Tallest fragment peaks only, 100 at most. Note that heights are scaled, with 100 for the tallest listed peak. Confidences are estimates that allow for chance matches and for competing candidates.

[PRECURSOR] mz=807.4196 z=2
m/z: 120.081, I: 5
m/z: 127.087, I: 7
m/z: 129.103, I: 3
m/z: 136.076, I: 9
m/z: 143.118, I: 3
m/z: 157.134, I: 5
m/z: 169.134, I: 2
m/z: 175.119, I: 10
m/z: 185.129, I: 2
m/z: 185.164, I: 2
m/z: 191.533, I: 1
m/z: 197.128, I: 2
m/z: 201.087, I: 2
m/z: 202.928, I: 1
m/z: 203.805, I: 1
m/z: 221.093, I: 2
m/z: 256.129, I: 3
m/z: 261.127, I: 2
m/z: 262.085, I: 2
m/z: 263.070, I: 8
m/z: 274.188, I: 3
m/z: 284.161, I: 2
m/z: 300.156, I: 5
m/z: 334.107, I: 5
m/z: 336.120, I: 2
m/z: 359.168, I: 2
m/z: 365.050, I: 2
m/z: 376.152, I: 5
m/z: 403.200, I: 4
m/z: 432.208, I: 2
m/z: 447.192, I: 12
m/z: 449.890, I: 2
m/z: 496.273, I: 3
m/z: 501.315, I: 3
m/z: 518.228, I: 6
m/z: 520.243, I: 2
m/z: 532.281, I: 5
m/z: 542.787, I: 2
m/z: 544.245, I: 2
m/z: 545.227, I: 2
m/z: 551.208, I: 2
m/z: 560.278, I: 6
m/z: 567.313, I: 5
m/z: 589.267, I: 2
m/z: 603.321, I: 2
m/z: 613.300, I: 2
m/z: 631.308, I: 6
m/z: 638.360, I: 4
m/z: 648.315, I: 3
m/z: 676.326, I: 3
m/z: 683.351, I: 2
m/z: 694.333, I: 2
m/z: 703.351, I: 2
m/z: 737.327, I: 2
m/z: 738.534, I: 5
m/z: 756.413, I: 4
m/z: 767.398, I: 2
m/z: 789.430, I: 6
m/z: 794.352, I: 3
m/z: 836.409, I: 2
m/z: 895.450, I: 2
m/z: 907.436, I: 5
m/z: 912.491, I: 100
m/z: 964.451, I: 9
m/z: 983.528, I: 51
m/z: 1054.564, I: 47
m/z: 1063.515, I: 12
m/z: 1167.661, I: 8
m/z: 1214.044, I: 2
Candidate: LADM[+15.9949]LAAPNAEQVVR
Confidence: high
Chemical formula: C68H116N20O23S | Bonds covered: 9 of 14 | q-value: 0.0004
Labelled peaks:
175.12 → y1 +R
274.19 → y2 +V
501.32 → y4 +QV
912.49 → y8
983.53 → y9 +A
1054.56 → y10 +A
185.13 → b2 +LA
300.16 → b3 +D
447.19 → b4 +M[+15.9949]
560.28 → b5 +L
631.31 → b6 +A
567.31 → b6-CH4SO
613.30 → b6-H2O
157.13 → a2
532.28 → a5
603.32 → a6
201.09 → AE internal
261.13 → M[+15.9949]L internal
263.07 → DM[+15.9949] internal
334.11 → ADM[+15.9949] internal
376.15 → DM[+15.9949]L internal
403.20 → M[+15.9949]LAA internal

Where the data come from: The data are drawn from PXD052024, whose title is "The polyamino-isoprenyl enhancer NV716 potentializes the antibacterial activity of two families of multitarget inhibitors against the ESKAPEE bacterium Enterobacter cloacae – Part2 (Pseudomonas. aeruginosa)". The sample was sourced from Pseudomonas aeruginosa BWHPSA046. The sample: strain: PAO1; material: total cell lysate; extract: streptavidin enrichment of desthiobiotin-clicked proteins. Digested with trypsin. Run on Q Exactive Plus. Charge deconvolution was applied to those fragments whose charge was readable.